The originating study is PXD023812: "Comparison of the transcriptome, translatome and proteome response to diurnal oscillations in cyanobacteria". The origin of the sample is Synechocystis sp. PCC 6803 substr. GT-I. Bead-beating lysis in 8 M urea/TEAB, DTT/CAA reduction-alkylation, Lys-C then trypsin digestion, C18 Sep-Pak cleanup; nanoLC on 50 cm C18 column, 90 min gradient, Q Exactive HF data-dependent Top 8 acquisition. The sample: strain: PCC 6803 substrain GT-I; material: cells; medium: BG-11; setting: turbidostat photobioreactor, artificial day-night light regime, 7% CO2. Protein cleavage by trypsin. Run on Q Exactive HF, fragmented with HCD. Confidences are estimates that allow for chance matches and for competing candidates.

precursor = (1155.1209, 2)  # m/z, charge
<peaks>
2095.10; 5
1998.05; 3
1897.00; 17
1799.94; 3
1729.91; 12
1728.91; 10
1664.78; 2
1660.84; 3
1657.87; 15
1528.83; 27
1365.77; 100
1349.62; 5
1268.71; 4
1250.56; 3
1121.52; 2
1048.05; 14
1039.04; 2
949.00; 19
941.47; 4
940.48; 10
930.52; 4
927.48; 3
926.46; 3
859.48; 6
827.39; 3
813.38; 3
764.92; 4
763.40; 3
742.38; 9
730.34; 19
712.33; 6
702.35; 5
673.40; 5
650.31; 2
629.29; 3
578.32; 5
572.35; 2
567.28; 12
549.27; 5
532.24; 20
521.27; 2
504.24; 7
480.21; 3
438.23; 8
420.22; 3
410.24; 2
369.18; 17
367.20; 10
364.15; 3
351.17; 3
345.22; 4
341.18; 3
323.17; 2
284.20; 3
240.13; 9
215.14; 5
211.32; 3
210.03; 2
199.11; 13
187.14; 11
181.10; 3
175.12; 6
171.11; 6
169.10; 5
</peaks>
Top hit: TIPTPAAEYPIPQAWTNLGIR
Probability correct: 0.99
Formula: C107H165N27O30
Theoretical neutral mass: 2308.2216 Da
Share of listed intensity explained: 79%
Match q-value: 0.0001
Organism: Synechocystis sp.
Precursor neutral mass: 2308.227 Da
Residues whose order the peaks leave open: T1-I2, P12-Q13, N17-L18, G19-I20
Ions assigned:
| m/z | ion |
|---|---|
| 175.12 | y(1) |
| 345.22 | y(3) |
| 572.35 | y(5) |
| 673.40 | y(6) |
| 859.48 | y(7) |
| 930.52 | y(8) |
| 578.32 | y(10)++ |
| 1268.71 | y(11) |
| 1365.77 | y(12) |
| 1528.83 | y(13) |
| 764.92 | y(13)++ |
| 1657.87 | y(14) |
| 1728.91 | y(15) |
| 1799.94 | y(16) |
| 1897.00 | y(17) |
| 949.00 | y(17)++ |
| 1998.05 | y(18) |
| 2095.10 | y(19) |
| 1048.05 | y(19)++ |
| 215.14 | b(2) |
| 1039.04 | y(19)-H2O++ |
| 763.40 | b(8)-H2O |
| 926.46 | b(9)-H2O |
| 187.14 | a(2) |
| 284.20 | a(3) |
| 169.10 | int. PA |
| 171.11 | int. LG |
| 181.10 | int. PT-H2O |
| 199.11 | int. PT |
| 240.13 | int. PAA |
| 341.18 | int. TPAA |
| 364.15 | int. AEY |
| 367.20 | int. PTPA |
| 369.18 | int. PAAE |
| 410.24 | int. IPQA |
| 438.23 | int. PTPAA |
| 532.24 | int. PAAEY |
| 567.28 | int. PTPAAE |
| 629.29 | int. PAAEYP |
| 1729.91 | y(15) isotope |